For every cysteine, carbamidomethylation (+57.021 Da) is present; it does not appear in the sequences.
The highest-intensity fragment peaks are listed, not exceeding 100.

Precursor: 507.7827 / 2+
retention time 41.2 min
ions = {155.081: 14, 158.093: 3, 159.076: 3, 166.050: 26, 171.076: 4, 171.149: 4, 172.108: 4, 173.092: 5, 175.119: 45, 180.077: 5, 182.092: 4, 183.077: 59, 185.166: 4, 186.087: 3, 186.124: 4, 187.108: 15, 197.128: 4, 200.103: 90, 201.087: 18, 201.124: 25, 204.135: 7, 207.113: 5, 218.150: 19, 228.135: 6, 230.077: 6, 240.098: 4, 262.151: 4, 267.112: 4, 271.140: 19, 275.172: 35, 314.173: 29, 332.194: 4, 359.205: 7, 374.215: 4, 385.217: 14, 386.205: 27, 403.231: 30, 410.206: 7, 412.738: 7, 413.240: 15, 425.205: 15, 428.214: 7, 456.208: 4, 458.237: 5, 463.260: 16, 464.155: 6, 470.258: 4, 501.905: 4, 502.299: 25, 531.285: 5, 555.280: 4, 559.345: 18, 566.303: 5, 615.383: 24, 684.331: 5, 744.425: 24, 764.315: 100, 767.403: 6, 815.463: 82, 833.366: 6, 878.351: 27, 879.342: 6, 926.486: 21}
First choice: AQAELVQAGK
Confidence: 99%
Not ruled out: none
Elemental formula: C43H75N13O15
Calculated monoisotopic mass: 1013.5506 Da
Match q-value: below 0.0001
Protein: C4-dicarboxylate transport sensor protein DctB (SPO2630, Q5LQ66)
Residues: 342-351
Ion assignments:
172.108 → a2
173.092 → internal AE-CO
182.092 → b2-H2O
183.077 → b2-NH3
186.124 → y2-H2O
187.108 → y2-NH3
200.103 → b2
201.087 → internal AE
204.135 → y2
228.135 → internal VQ
271.140 → b3
275.172 → y3
314.173 → internal AEL
385.217 → y4-H2O
386.205 → y4-NH3
403.231 → y4
413.240 → internal AELV
463.260 → y9-H2O++
470.258 → internal ELVQ
502.299 → y5
615.383 → y6
744.425 → y7
815.463 → y8

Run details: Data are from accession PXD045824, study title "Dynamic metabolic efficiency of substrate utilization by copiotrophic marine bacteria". Organisms in this study: Alteromonas macleodii and Ruegeria pomeroyi DSS-3. Sample conditions: strain: DSS-3; material: cells; medium: acetate. The proteins were cleaved with trypsin. Acquisition instrument: Orbitrap Fusion.